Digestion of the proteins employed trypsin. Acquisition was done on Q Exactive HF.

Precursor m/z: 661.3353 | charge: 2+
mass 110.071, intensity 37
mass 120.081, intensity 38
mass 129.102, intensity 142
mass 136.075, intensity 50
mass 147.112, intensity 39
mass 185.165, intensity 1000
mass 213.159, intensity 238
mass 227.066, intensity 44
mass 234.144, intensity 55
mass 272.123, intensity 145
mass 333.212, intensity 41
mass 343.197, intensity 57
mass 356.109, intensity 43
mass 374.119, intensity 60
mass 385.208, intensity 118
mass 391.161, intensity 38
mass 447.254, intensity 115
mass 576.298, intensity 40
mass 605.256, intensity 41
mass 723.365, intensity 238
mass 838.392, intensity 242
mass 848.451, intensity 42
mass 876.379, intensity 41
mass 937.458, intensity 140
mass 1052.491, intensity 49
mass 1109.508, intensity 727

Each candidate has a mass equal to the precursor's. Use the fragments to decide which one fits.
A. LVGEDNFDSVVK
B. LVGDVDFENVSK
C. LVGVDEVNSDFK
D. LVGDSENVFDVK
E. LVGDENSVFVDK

Pick B, LVGDVDFENVSK.

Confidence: confident, 99%
Labelled peaks: 120.081 (F immonium), 129.102 (y1-H2O), 147.112 (y1), 185.165 (a2), 213.159 (b2), 234.144 (y2), 272.123 (int VGD), 333.212 (y3), 385.208 (b4), 391.161 (int FEN), 447.254 (y4), 576.298 (y5), 723.365 (y6), 838.392 (y7), 937.458 (y8), 1052.491 (y9), 1109.508 (y10)